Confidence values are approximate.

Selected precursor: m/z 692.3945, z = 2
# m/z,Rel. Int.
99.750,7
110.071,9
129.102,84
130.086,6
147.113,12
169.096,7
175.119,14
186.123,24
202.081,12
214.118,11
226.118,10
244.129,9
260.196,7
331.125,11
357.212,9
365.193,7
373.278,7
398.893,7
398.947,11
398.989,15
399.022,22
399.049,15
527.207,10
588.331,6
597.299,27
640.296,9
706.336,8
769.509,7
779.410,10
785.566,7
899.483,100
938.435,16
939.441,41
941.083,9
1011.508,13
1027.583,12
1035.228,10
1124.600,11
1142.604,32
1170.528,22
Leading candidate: IKDKPENADLLK
Confidence in the match: confident
Modifications: none
Chemical formula: C61H106N16O20
Monoisotopic mass: 1382.7769 Da
Matched intensity: 47%
Cleavages seen: 6 of 11
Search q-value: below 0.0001
Protein's organism: Schistosoma mansoni
Measured neutral mass: 1382.774 Da
Residues whose order the peaks leave open: I1-K2, P5-D9
Explained peaks:
m/z 147.113: y1
m/z 260.196: y2
m/z 373.278: y3
m/z 899.483: y8
m/z 1027.583: y9
m/z 1142.604: y10
m/z 357.212: b3
m/z 1011.508: b9
m/z 1124.600: b10
m/z 129.102: y1-H2O
m/z 130.086: y1-NH3
m/z 527.207: internal PENAD
m/z 640.296: internal PENADL

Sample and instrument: Material from Schistosoma mansoni was analysed. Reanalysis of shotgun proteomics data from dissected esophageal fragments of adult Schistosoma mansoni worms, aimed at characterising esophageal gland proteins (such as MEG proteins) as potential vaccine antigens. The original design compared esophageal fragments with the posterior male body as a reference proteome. The digesting enzyme was trypsin. MS used: Q Exactive HF.